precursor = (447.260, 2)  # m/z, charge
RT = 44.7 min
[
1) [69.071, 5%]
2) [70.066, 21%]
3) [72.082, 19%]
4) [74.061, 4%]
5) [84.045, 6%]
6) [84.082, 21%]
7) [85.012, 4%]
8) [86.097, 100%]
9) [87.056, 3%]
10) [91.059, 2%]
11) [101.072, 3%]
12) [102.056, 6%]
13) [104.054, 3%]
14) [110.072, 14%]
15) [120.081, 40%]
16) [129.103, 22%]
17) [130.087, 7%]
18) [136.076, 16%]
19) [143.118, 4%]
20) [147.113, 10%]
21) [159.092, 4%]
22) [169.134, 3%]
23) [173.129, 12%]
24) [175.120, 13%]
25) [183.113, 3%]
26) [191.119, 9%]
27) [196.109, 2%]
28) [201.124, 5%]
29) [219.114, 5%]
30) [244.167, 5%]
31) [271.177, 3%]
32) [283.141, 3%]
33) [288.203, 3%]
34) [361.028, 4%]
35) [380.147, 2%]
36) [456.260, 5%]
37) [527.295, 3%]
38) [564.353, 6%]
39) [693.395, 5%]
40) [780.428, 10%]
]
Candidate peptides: {"ISEYILR": 0.99}
Mods: none | Formula: C41H68N10O12 | Matched intensity: 46% | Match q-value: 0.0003 | Precursor neutral mass: 892.505 Da
Peak annotations: 175.120 (y1+), 288.203 (y2+), 564.353 (y4+), 693.395 (y5+), 780.428 (y6+), 201.124 (b2+), 271.177 (y2-NH3+), 183.113 (b2-H2O+), 173.129 (a2+), 380.147 (internal SEY), 84.045 (immonium E-H2O), 86.097 (immonium L/I), 102.056 (immonium E), 136.076 (immonium Y)

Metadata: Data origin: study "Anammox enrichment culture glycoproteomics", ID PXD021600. Species in the dataset: Candidatus Kuenenia stuttgartensis and Candidatus Brocadia sapporoensis. Experimental condition: material: enrichment culture biomass. The digestion used trypsin. Fragmentation was carried out by HCD, with Q Exactive as the instrument.